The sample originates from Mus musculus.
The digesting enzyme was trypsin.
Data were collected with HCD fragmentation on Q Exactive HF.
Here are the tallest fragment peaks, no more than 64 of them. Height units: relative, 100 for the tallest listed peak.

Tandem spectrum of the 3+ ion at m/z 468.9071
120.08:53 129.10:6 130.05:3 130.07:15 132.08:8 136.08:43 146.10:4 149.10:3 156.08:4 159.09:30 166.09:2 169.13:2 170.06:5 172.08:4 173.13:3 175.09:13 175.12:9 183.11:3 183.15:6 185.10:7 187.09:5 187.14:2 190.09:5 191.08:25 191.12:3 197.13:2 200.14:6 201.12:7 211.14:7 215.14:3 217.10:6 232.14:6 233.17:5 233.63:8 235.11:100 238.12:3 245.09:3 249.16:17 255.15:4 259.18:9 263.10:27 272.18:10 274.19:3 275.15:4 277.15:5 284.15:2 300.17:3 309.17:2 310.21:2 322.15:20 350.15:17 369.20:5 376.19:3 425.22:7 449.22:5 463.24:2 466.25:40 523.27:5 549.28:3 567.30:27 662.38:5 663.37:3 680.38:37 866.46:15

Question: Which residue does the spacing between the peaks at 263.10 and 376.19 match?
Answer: Delta = 113.09; match: leucine or isoleucine (L/I) (residue mass 113.08).

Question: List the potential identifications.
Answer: DFIYWLTPHGR
ID confidence: confident, 99%

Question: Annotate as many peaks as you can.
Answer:
* 175.12 = y1
* 232.14 = y2
* 369.20 = y3
* 185.10 = y3^2
* 466.25 = y4
* 233.63 = y4^2
* 567.30 = y5
* 284.15 = y5^2
* 680.38 = y6
* 866.46 = y7
* 263.10 = b2
* 376.19 = b3
* 449.22 = y4-NH3
* 549.28 = y5-H2O
* 275.15 = y5-H2O^2
* 662.38 = y6-H2O
* 425.22 = y7-NH3^2
* 245.09 = b2-H2O
* 235.11 = a2
* 187.14 = internal-LT-CO
* 197.13 = internal-LT-H2O
* 215.14 = internal-LT
* 249.16 = internal-IY-CO
* 272.18 = internal-WL-CO
* 277.15 = internal-IY
* 300.17 = internal-WL
* 322.15 = internal-YW-CO
* 350.15 = internal-YW
* 463.24 = internal-IYW
* 120.08 = immonium F
* 136.08 = immonium Y
* 159.09 = immonium W

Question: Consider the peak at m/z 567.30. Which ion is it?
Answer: m/z 567.30 = y5; the last 5 residues (TPHGR), charge 1+.

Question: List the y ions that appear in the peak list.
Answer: y1, y2, y3, y4, y5, y6 and y7.

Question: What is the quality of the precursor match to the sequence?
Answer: Theoretical m/z 468.9068; mass error +0.6 ppm.

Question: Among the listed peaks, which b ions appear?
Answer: b2 and b3.